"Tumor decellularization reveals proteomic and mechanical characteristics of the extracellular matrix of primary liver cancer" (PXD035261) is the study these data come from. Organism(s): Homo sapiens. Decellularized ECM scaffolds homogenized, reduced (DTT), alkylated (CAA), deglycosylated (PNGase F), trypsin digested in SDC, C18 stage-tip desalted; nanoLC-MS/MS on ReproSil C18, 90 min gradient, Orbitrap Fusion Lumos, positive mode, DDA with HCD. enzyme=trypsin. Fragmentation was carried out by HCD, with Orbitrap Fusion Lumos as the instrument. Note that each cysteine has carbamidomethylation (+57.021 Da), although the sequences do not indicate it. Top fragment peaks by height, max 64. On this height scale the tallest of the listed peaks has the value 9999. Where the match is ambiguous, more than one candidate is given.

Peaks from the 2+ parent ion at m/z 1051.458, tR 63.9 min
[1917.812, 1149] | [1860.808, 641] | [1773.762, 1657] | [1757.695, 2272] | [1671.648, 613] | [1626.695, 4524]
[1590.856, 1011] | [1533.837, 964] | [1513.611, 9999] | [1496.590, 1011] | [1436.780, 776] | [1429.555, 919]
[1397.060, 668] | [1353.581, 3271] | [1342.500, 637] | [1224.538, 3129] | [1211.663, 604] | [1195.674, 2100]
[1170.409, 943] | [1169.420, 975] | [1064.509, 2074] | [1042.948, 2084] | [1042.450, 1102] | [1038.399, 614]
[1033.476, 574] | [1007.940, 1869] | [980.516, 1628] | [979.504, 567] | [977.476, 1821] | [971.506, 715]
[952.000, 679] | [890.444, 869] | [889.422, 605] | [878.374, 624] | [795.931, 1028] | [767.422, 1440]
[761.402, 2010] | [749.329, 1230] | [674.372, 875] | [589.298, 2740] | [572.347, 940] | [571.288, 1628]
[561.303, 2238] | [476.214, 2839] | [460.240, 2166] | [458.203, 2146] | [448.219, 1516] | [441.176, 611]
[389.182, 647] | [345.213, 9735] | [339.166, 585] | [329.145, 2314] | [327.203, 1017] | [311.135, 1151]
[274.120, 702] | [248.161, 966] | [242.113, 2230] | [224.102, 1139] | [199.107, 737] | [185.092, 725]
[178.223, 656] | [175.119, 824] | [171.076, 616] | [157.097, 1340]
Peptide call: SPGSFICECSSESTLDPTK
Confidence in the match: firm, 99%
Formula: C86H136N22O35S2
Theoretical neutral mass: 2100.8980 Da
Intensity explained: 79%
Bonds covered: 16 of 18
From protein: Fibrillin-1 (FBN1, P35555)
Residues: 824-842
Order not shown by the fragments: T14-L15, T18-K19
Peak labels:
[1917.812, 1149] [y17] | [1860.808, 641] [y16] | [1773.762, 1657] [y15] | [1757.695, 2272] [b16] | [1671.648, 613] [none] | [1626.695, 4524] [y14]
[1590.856, 1011] [none] | [1533.837, 964] [none] | [1513.611, 9999] [y13] | [1496.590, 1011] [y13-17] | [1436.780, 776] [none] | [1429.555, 919] [none]
[1397.060, 668] [none] | [1353.581, 3271] [y12] | [1342.500, 637] [none] | [1224.538, 3129] [y11] | [1211.663, 604] [none] | [1195.674, 2100] [none]
[1170.409, 943] [none] | [1169.420, 975] [none] | [1064.509, 2074] [y10] | [1042.948, 2084] [prec-17^2] | [1042.450, 1102] [prec-18^2] | [1038.399, 614] [b9]
[1033.476, 574] [none] | [1007.940, 1869] [y18^2] | [980.516, 1628] [none] | [979.504, 567] [none] | [977.476, 1821] [y9] | [971.506, 715] [none]
[952.000, 679] [none] | [890.444, 869] [y8] | [889.422, 605] [none] | [878.374, 624] [b8] | [795.931, 1028] [none] | [767.422, 1440] [none]
[761.402, 2010] [y7] | [749.329, 1230] [b7] | [674.372, 875] [y6] | [589.298, 2740] [b6] | [572.347, 940] [none] | [571.288, 1628] [b6-18]
[561.303, 2238] [a6] | [476.214, 2839] [b5] | [460.240, 2166] [y4] | [458.203, 2146] [b5-18] | [448.219, 1516] [a5] | [441.176, 611] [none]
[389.182, 647] [PGSF internal] | [345.213, 9735] [y3] | [339.166, 585] [none] | [329.145, 2314] [b4] | [327.203, 1017] [y3-18] | [311.135, 1151] [b4-18]
[274.120, 702] [IC internal] | [248.161, 966] [y2] | [242.113, 2230] [b3] | [224.102, 1139] [b3-18] | [199.107, 737] [PT internal] | [185.092, 725] [b2]
[178.223, 656] [none] | [175.119, 824] [none] | [171.076, 616] [none] | [157.097, 1340] [a2]